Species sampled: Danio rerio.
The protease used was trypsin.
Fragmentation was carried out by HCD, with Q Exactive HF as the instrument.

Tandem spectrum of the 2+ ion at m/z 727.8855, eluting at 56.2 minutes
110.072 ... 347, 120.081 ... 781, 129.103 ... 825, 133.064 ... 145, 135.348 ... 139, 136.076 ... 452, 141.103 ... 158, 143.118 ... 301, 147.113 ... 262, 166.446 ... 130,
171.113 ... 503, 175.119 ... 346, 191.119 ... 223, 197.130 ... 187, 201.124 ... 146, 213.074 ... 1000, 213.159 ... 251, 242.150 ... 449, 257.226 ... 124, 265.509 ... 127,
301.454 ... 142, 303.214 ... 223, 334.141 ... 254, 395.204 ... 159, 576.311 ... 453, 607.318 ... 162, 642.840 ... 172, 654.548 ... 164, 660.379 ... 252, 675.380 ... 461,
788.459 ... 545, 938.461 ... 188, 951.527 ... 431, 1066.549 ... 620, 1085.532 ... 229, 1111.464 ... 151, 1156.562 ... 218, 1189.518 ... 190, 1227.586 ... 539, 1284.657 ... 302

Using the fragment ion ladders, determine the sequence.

Neutral mass 1453.756 Da (precursor m/z 727.8855, 2+).

y-ion series, C-terminus onward, starting at 19.018 (water plus a proton):
y1 147.113: +128.095 = K
y2 303.214: +156.101 = R
y? 576.311: +273.097 = possibly C(+57.02) + L/I, or S + W
y? 675.380: +99.069 = V
y? 788.459: +113.079 = L/I
y? 951.527: +163.068 = Y
y? 1066.549: +115.022 = D
y? 1284.657: +218.108 = possibly A + F
Delta mass, final y ion to intact peptide (MH+): 170.11 = possibly A + V, or G + L/I

b-ion series, N-terminus onward, starting at 1.007 (a proton):
b2 171.113: +170.106 = possibly A + V, or G + L/I
b3 242.150: +71.037 = A

Between the cleavages of b 242.150 and y 1066.549, by the precursor mass: 147.07 = F

So far the sequence reads (170.106 Da)AFDYLV(273.097 Da)RK, with masses in place of the unread parts. Any L could be I.

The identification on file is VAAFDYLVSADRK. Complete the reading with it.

170.106 = VA (calculated 170.106)
273.097 = SAD (calculated 273.096)
The whole peptide comes to 1453.757 Da, against 1453.756 measured.

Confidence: 0.99
Identified fragments: 120.08 -> immonium F, 129.10 -> y1-H2O, 136.08 -> immonium Y, 143.12 -> a2, 147.11 -> y1, 171.11 -> b2, 213.16 -> int LV, 242.15 -> b3, 303.21 -> y2, 334.14 -> int AFD, 576.31 -> y5, 607.32 -> y10++, 642.84 -> y11++, 675.38 -> y6, 788.46 -> y7, 951.53 -> y8, 1066.55 -> y9, 1284.66 -> y11